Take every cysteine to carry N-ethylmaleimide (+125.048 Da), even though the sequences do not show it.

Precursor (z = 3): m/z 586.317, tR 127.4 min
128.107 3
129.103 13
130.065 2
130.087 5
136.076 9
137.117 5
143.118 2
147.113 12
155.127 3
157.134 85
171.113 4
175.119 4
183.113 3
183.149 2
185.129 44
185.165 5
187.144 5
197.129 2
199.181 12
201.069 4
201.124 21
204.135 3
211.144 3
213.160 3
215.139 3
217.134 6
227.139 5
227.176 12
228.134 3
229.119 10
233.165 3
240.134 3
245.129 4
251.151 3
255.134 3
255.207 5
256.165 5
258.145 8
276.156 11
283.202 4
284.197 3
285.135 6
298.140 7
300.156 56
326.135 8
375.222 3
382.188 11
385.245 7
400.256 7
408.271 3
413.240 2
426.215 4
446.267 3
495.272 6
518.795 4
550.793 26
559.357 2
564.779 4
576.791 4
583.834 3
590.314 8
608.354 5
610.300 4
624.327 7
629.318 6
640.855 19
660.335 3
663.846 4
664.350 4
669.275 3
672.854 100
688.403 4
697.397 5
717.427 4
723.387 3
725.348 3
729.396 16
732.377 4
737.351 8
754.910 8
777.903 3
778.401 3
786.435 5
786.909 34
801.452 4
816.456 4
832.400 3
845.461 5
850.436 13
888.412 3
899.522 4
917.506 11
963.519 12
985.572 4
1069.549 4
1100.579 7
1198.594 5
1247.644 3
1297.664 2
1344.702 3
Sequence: ALDIPFHLLM[Oxidation]GSAVEK
Certainty: very strong
Mods: oxidation on M10; Formula: C80H129N19O23S; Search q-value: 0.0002; Species: Drosophila melanogaster; Order not shown by the fragments: A1-L2, G11-A13
Peak labels: 147.113 [y(1)] | 276.156 [y(2)] | 375.222 [y(3)] | 590.314 [y(6)] | 737.351 [y(7)] | 850.436 [y(8)] | 963.519 [y(9)] | 1100.579 [y(10)] | 550.793 [y(10)²⁺] | 1247.644 [y(11)] | 624.327 [y(11)²⁺] | 1344.702 [y(12)] | 672.854 [y(12)²⁺] | 729.396 [y(13)²⁺] | 786.909 [y(14)²⁺] | 185.129 [b(2)] | 300.156 [b(3)] | 413.240 [b(4)] | 129.103 [y(1)-H2O] | 130.087 [y(1)-NH3] | 258.145 [y(2)-H2O] | 786.435 [y(8)-CH4SO] | 899.522 [y(9)-CH4SO] | 518.795 [y(10)-CH4SO²⁺] | 640.855 [y(12)-CH4SO²⁺] | 663.846 [y(12)-H2O²⁺] | 697.397 [y(13)-CH4SO²⁺] | 754.910 [y(14)-CH4SO²⁺] | 777.903 [y(14)-H2O²⁺] | 778.401 [y(14)-NH3²⁺] | 157.134 [a(2)] | 385.245 [a(4)] | 143.118 [internal-AV-CO] | 171.113 [internal-AV] | 183.149 [internal-IP-CO] | 199.181 [internal-LL-CO] | 201.124 [internal-LD-CO] | 211.144 [internal-IP] | 217.134 [internal-PF-CO] | 227.176 [internal-LL] | 229.119 [internal-LD] | 245.129 [internal-PF] | 251.151 [internal-HL] | 285.135 [internal-FH] | 382.188 [internal-PFH] | 495.272 [internal-IPFH] | 608.354 [internal-PFHLL] | 664.350 [y(12)-H2O²⁺ 13C]

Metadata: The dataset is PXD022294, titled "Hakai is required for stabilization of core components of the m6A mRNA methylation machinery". Species sampled: Drosophila melanogaster. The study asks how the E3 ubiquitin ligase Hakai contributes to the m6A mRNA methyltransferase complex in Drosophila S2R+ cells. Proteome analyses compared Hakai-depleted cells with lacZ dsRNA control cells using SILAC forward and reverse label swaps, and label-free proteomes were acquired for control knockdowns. The sample: strain: S2R+; material: cells; silac mix: Hakai knockdown (heavy) vs lacZ control knockdown (light), forward. The proteins underwent trypsin digestion. Precursors were fragmented using HCD; instrument: Q Exactive Plus.